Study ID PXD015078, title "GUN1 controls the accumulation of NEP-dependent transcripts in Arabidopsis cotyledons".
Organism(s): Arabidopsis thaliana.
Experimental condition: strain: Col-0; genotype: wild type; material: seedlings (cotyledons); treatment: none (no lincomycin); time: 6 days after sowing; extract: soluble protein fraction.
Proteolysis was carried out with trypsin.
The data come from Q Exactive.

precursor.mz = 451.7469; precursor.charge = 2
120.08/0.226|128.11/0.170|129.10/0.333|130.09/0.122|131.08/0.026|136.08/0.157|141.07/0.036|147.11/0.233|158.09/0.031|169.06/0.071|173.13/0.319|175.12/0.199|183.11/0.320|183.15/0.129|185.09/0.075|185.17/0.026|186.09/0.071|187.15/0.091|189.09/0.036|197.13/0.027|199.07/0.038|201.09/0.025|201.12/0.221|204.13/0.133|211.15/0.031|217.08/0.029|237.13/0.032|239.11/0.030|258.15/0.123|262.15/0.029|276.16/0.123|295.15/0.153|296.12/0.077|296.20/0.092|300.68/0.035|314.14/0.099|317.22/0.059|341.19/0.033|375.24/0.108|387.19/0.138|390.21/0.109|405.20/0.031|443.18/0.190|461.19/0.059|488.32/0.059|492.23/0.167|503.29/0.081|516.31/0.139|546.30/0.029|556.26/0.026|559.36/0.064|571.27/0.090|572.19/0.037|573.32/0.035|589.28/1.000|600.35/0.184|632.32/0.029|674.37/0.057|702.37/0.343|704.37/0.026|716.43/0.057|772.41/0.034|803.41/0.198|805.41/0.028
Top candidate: VTLPSEEK (99%)
Molecular formula: C39H67N9O15; Error: +4.0 ppm; Share of listed intensity explained: 64%; Bonds covered: 7 of 7; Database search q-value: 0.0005; Protein match: Flavin-containing monooxygenase FMO GS-OX5 (FMOGS-OX5, A8MRX0); Precursor neutral mass: 901.479 Da
Assignments:
120.08/0.226 "unknown"|128.11/0.170 "unknown"|129.10/0.333 "y1-H2O"|130.09/0.122 "y1-NH3"|131.08/0.026 "unknown"|136.08/0.157 "unknown"|141.07/0.036 "unknown"|147.11/0.233 "y1"|158.09/0.031 "unknown"|169.06/0.071 "unknown"|173.13/0.319 "a2"|175.12/0.199 "unknown"|183.11/0.320 "b2-H2O"|183.15/0.129 "internal-LP-CO"|185.09/0.075 "internal-PS"|185.17/0.026 "unknown"|186.09/0.071 "unknown"|187.15/0.091 "unknown"|189.09/0.036 "internal-SE-CO"|197.13/0.027 "unknown"|199.07/0.038 "internal-SE-H2O"|201.09/0.025 "unknown"|201.12/0.221 "b2"|204.13/0.133 "unknown"|211.15/0.031 "internal-LP"|217.08/0.029 "internal-SE"|237.13/0.032 "unknown"|239.11/0.030 "unknown"|258.15/0.123 "y2-H2O"|262.15/0.029 "unknown"|276.16/0.123 "y2"|295.15/0.153 "y5++"|296.12/0.077 "internal-PSE-H2O"|296.20/0.092 "b3-H2O"|300.68/0.035 "unknown"|314.14/0.099 "internal-PSE"|317.22/0.059 "unknown"|341.19/0.033 "unknown"|375.24/0.108 "unknown"|387.19/0.138 "y3-H2O"|390.21/0.109 "unknown"|405.20/0.031 "y3"|443.18/0.190 "internal-PSEE"|461.19/0.059 "unknown"|488.32/0.059 "unknown"|492.23/0.167 "y4"|503.29/0.081 "unknown"|516.31/0.139 "unknown"|546.30/0.029 "unknown"|556.26/0.026 "unknown"|559.36/0.064 "unknown"|571.27/0.090 "y5-H2O"|572.19/0.037 "unknown"|573.32/0.035 "unknown"|589.28/1.000 "y5"|600.35/0.184 "unknown"|632.32/0.029 "unknown"|674.37/0.057 "unknown"|702.37/0.343 "y6"|704.37/0.026 "unknown"|716.43/0.057 "unknown"|772.41/0.034 "unknown"|803.41/0.198 "y7"|805.41/0.028 "unknown"